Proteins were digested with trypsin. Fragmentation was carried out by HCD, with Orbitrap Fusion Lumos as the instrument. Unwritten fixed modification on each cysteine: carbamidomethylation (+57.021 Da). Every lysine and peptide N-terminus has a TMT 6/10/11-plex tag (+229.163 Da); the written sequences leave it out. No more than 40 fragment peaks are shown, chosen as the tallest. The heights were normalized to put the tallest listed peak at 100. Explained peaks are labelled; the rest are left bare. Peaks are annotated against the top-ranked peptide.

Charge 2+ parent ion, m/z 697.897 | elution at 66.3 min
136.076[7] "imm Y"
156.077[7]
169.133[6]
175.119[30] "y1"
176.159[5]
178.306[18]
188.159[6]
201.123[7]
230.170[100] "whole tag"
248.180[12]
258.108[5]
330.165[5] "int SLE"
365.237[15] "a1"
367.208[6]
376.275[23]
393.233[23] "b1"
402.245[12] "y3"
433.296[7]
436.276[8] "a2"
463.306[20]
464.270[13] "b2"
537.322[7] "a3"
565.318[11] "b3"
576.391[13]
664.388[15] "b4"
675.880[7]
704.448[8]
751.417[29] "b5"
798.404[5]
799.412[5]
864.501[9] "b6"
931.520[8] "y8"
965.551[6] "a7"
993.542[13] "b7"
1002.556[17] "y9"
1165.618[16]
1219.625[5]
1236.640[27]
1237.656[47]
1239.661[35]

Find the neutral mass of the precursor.
It comes to 1393.779 Da, via (m/z − 1.00728) × 2.

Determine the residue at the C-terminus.
The residue is arginine (R).

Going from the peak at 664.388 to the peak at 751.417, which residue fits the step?
Gap 87.029: serine (S), residue mass 87.032.

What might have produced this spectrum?
1) YATVSLEQVR (prob. 99%)

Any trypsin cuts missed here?
No site was missed.

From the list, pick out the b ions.
b1, b2, b3, b4, b5, b6 and b7.

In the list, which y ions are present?
y1, y3, y8 and y9.

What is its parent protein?
Queuosine 5'-phosphate N-glycosylase/hydrolase (QNG1, G3X8U3), residues 120 to 129.